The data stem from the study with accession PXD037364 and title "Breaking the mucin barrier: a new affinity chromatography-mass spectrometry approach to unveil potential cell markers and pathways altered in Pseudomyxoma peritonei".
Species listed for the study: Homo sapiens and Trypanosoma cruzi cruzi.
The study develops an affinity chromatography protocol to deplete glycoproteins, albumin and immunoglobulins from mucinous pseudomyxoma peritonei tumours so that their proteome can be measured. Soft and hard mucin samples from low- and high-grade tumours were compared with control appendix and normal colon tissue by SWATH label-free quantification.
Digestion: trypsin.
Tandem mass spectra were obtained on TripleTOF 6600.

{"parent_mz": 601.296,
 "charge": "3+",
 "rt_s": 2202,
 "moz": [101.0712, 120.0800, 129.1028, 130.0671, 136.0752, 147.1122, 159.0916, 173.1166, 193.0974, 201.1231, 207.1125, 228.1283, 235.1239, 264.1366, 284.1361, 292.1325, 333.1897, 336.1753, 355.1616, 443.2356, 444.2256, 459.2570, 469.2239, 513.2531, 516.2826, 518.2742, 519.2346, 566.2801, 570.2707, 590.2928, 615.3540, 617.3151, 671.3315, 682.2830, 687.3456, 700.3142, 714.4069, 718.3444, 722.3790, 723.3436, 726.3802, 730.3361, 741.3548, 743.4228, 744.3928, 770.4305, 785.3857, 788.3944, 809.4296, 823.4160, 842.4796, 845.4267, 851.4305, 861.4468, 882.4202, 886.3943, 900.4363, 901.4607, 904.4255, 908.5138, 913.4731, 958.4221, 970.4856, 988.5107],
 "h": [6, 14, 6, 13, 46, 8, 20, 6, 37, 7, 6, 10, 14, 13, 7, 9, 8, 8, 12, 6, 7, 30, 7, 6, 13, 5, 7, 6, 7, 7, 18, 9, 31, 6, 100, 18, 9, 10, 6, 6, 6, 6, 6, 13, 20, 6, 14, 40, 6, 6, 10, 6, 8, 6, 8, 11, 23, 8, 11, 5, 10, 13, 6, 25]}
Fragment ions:
imm. Q	101.07
y1-18	129.10
imm. Y	136.08
y1	147.11
imm. W	159.09
y6^2	336.18
y4	459.26
y6	671.33
b7	718.34
y7	785.39
b8-18	886.39
b8	904.43
First choice: YPDAVATWLNPDPSQK
Match probability: 90%
Also possible: nothing close
PTMs: none; Monoisotopic mass: 1800.8683 Da; Matched intensity: 24%; Protein match: Osteopontin (SPP1, P10451); Taxon: Homo sapiens; Precursor neutral mass: 1800.866 Da